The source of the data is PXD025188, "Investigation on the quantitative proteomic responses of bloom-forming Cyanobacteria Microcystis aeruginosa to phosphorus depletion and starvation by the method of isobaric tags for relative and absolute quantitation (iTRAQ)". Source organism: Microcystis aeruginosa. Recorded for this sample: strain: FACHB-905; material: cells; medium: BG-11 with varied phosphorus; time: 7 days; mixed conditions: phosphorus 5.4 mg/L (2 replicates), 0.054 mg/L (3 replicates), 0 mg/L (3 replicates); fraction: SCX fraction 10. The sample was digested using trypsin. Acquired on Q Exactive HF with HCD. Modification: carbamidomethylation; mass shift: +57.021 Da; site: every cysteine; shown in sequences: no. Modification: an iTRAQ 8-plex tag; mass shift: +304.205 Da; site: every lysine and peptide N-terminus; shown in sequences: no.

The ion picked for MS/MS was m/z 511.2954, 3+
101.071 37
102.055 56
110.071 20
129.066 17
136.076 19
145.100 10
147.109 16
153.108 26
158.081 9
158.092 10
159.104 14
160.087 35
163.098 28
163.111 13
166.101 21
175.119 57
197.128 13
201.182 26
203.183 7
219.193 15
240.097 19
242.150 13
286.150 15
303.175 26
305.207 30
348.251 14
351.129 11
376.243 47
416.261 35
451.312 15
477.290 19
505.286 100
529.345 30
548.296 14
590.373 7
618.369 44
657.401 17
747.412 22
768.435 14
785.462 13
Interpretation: AELEQQLLQR (almost certain)
Matched intensity: 60%
Cleavages seen: 9 of 9
Protein match: Outer membrane efflux protein (MAE_14730, B0JUA7)
Stretches of unproven order: none
Assigned peaks: 101.071 imm Q; 102.055 imm E; 158.092 y1-NH3+; 175.119 y1+; 242.150 internal-QL; 286.150 y2-NH3+; 303.175 y2+; 348.251 a1+; 376.243 b1+; 416.261 y3+; 477.290 a2+; 505.286 b2+; 529.345 y4+; 590.373 a3+; 618.369 b3+; 657.401 y5+; 747.412 b4+; 768.435 y6-NH3+; 785.462 y6+